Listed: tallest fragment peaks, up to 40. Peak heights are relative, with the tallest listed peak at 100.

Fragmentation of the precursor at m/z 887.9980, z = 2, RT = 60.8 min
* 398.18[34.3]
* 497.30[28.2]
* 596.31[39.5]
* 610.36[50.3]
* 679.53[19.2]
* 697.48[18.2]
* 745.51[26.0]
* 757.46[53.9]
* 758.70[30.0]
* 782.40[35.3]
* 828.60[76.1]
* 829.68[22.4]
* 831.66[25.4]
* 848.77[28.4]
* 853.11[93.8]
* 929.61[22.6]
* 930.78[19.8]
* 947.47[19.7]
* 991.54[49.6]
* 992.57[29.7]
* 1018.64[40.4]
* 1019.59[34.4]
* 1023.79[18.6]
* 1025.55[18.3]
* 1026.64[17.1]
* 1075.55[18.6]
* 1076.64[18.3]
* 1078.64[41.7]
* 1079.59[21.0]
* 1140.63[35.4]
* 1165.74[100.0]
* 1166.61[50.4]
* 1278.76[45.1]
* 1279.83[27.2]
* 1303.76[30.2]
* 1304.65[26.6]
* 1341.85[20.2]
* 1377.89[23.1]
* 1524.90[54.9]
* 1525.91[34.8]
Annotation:
ion	m/z
b3+	398.18
b4+	497.30
b5+	610.36
b6-H2O+	679.53
b6+	697.48
y7+	757.46
y8+	828.60
y8+ iso1	829.68
y15++	831.66
b8-H2O+	929.61
b8+	947.47
y9+	991.54
y9+ iso1	992.57
b9+	1018.64
y10+	1078.64
y10+ iso1	1079.59
y11+	1165.74
y11+ iso1	1166.61
y12+	1278.76
y12+ iso1	1279.83
b12+	1341.85
y13+	1377.89
y14+	1524.90
y14+ iso1	1525.91
What it could be:
- IHFVLSSYAPIISAEK [very high, 99%]
PTMs: none; Elemental formula: C84H131N19O23; Theoretical neutral mass: 1773.9665 Da; Matched intensity: 65%; Bonds covered: 10 of 15; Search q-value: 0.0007; Observed mass: 1773.981 Da

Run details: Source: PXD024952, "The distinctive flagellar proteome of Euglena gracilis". The sample was sourced from Euglena gracilis. The sample: strain: Z1; medium: Hutner's medium; material: flagellar fraction. The digest was prepared with trypsin. For these measurements the instrument was LTQ Orbitrap Velos and fragmentation was done by CID. MS2 resolution: low (0.5 m/z tolerance).